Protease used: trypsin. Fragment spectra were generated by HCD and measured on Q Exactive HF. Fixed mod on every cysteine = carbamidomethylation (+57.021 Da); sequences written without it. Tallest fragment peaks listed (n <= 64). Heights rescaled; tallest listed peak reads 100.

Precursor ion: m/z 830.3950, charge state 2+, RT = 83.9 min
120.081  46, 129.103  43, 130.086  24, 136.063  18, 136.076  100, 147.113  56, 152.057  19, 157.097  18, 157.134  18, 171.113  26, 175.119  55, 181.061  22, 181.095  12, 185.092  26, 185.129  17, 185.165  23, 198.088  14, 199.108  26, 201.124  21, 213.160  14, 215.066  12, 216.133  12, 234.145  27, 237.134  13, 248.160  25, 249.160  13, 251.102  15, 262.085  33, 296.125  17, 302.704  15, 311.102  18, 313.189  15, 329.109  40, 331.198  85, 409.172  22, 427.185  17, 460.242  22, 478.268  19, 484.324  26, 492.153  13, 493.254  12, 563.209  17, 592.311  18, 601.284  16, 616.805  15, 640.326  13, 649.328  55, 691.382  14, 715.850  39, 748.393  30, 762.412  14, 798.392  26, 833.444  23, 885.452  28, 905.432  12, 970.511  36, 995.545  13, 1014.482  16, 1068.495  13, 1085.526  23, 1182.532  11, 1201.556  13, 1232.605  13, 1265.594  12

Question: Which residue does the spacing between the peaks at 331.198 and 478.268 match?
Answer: It works out to 147.070, which fits phenylalanine (F) (residue mass 147.068).

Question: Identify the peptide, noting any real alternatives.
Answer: NM[Oxidation]DDVVHAAVNFPSK
Probability correct: 99%

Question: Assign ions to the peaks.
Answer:
- F immonium, 120.081
- y1-H2O, 129.103
- y1-NH3, 130.086
- y1, 147.113
- b2-CH4SO, 198.088
- y2-H2O, 216.133
- y2, 234.145
- b2, 262.085
- y3-H2O, 313.189
- y3, 331.198
- y4, 478.268
- y5, 592.311
- y6, 691.382
- y7, 762.412
- precursor-CH4SO^2, 798.392
- y8, 833.444
- y9, 970.511
- b10, 1068.495
- b11, 1182.532
- b12-CH4SO, 1265.594

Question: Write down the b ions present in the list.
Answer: b2, b10 and b11.

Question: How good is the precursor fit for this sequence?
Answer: m/z (calc) = 830.3934; error = +1.9 ppm.